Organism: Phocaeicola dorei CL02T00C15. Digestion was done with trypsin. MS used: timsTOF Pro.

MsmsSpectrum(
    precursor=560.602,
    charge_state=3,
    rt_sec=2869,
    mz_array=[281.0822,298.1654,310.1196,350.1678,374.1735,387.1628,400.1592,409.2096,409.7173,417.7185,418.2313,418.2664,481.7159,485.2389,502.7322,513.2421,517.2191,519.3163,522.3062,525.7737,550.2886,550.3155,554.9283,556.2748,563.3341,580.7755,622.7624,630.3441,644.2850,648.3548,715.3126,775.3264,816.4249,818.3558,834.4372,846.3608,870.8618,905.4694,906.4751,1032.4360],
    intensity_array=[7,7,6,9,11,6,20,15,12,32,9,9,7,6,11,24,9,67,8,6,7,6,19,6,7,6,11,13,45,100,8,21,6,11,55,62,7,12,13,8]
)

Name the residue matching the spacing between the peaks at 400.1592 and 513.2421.
They sit 113.0829 apart, and that matches leucine or isoleucine (L/I) (residue mass 113.0841).

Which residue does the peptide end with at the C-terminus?
Lysine [K].

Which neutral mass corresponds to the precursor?
1678.784 Da, from (m/z − 1.00728) × 3.

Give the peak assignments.
y4 418.2664; y5 519.3163; y6 648.3548; y7 834.4372; y7^2 417.7185; y8 905.4694; b3 400.1592; b4 513.2421; b5 644.2850; b6 775.3264; b7 846.3608; b8 1032.4360; y6-H2O 630.3441; y7-H2O 816.4249; y7-NH3^2 409.2096; b10-H2O^2 622.7624; precursor-NH3^3 554.9283; internal AWE 387.1628; y8+i 906.4751

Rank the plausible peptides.
FDHIMMAWETSIAK
Estimated confidence: secure, 99%